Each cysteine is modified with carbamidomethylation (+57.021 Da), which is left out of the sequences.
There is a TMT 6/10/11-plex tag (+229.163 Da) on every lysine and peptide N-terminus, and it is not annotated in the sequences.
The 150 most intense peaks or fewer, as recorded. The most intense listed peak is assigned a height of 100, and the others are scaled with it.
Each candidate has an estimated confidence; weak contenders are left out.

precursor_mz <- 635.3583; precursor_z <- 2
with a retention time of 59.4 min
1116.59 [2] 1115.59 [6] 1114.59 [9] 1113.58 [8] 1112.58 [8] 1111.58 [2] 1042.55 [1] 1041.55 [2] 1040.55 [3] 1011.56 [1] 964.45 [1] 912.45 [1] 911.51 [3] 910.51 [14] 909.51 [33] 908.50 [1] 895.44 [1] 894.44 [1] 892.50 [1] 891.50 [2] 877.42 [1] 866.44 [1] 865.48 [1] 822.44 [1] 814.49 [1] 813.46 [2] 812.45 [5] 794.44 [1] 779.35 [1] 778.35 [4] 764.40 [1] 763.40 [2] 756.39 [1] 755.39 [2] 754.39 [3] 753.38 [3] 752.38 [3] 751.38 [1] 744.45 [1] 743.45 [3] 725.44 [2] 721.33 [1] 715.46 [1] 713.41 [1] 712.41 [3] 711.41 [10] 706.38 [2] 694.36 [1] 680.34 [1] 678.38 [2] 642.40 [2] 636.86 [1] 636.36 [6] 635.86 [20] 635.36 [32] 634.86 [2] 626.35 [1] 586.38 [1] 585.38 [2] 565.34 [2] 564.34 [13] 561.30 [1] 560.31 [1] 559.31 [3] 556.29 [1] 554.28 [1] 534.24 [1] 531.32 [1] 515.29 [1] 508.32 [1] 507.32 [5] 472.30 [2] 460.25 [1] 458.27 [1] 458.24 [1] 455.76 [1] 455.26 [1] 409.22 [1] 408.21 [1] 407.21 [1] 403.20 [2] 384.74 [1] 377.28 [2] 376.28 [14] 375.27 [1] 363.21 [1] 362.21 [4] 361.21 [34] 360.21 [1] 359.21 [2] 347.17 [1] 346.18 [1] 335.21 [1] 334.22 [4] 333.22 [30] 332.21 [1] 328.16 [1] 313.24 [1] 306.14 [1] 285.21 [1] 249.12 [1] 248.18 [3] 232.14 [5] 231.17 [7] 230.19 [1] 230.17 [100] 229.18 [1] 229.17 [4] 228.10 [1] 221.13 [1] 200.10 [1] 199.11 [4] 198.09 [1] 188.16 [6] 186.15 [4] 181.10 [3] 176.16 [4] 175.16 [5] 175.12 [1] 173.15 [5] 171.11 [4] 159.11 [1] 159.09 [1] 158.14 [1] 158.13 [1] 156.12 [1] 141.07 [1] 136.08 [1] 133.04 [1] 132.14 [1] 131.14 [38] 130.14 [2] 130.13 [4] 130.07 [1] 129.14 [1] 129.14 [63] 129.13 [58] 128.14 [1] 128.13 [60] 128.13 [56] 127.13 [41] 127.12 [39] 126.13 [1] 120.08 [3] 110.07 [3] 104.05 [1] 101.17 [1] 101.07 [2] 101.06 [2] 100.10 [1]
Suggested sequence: MPTFGMK (firm, 99%)
Molecular formula: C52[13C]8H98N10[15N]2O13S2
Share of listed intensity explained: 83%
Observed mass: 1268.702 Da
Residues whose order the peaks leave open: none
Annotation:
376.28,y1+
507.32,y2+
564.34,y3+
711.41,y4+
812.45,y5+
909.51,y6+
455.26,y6++
361.21,b1+
458.27,b2+
559.31,b3+
706.38,b4+
763.40,b5+
894.44,b6+
794.44,y5-H2O+
891.50,y6-H2O+
333.22,a1+
531.32,a3+
678.38,a4+
866.44,a6+
626.35,precursor-H2O++
635.36,precursor++
171.11,int PT-CO
181.10,int PT-H2O
199.11,int PT
221.13,int TF-CO
249.12,int TF
306.14,int TFG
328.16,int PTF-H2O
346.18,int PTF
403.20,int PTFG
534.24,int PTFGM
104.05,M immonium
120.08,F immonium
230.17,cleaved tag
126.13,reporter ion
127.12,reporter ion
127.13,reporter ion
128.13,reporter ion
128.13,reporter ion
128.14,reporter ion
129.13,reporter ion
129.14,reporter ion
129.14,reporter ion
130.13,reporter ion
130.14,reporter ion
131.14,reporter ion
132.14,reporter ion iso1
231.17,cleaved tag iso1
334.22,a1+ iso1
362.21,b1+ iso1
377.28,y1+ iso1
455.76,y6++ iso1
508.32,y2+ iso1
560.31,b3+ iso1
565.34,y3+ iso1
635.86,precursor++ iso1
636.36,precursor++ iso2
636.86,precursor++ iso3
712.41,y4+ iso1
713.41,y4+ iso2
764.40,b5+ iso1
813.46,y5+ iso1
892.50,y6-H2O+ iso1
895.44,b6+ iso1
910.51,y6+ iso1
911.51,y6+ iso2

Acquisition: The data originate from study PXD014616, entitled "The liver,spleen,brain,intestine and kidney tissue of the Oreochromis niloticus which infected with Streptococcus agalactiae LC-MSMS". Biological source: Oreochromis niloticus niloticus. Experimental condition: fraction: 10. The protease here was trypsin. The instrument was Q Exactive, and the fragmentation method was HCD.